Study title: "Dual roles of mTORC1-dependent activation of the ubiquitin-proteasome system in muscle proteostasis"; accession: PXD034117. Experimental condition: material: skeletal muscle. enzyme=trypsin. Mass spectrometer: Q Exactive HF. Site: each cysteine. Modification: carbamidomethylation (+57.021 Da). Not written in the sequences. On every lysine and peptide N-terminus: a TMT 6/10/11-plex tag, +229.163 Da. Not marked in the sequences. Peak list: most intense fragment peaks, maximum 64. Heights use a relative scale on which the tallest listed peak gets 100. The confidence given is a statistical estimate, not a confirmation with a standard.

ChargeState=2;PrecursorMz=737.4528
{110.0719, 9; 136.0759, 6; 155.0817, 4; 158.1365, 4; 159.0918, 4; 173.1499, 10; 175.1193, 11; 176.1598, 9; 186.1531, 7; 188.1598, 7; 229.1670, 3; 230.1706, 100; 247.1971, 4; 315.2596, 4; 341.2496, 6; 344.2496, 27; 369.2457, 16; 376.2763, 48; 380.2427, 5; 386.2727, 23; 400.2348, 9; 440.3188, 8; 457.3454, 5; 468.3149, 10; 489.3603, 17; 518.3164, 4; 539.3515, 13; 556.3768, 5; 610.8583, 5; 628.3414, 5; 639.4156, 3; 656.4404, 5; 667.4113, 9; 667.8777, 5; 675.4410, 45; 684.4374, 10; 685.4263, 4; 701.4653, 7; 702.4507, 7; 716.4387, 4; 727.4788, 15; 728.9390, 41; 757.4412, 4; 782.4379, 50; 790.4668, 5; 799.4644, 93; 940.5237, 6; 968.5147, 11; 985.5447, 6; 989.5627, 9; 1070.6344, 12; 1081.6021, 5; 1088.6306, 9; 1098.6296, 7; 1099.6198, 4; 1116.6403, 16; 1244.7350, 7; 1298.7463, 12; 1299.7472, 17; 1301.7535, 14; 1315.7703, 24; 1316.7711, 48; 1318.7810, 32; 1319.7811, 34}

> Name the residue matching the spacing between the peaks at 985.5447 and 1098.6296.
Taking the difference yields 113.0849, in agreement with leucine or isoleucine (L/I), residue mass 113.0841.

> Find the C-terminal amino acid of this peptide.
K, lysine.

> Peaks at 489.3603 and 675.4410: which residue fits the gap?
Spacing 186.0807 -> tryptophan (W), residue mass 186.0793.

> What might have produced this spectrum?
RVAQDWLK, 99%

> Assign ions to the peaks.
159.0918 (immonium W) | 230.1706 (tag ion) | 376.2763 (y1) | 386.2727 (b1) | 400.2348 (b5++) | 457.3454 (a2) | 468.3149 (b2-NH3) | 489.3603 (y2) | 539.3515 (b3-NH3) | 556.3768 (b3) | 656.4404 (a4) | 667.4113 (b4-NH3) | 675.4410 (y3) | 684.4374 (b4) | 728.9390 (prec-NH3++) | 782.4379 (b5-NH3) | 790.4668 (y4) | 799.4644 (b5) | 968.5147 (b6-NH3) | 985.5447 (b6) | 989.5627 (y6) | 1070.6344 (a7) | 1081.6021 (b7-NH3) | 1088.6306 (y7) | 1098.6296 (b7)

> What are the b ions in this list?
b1, b3, b4, b5, b6 and b7.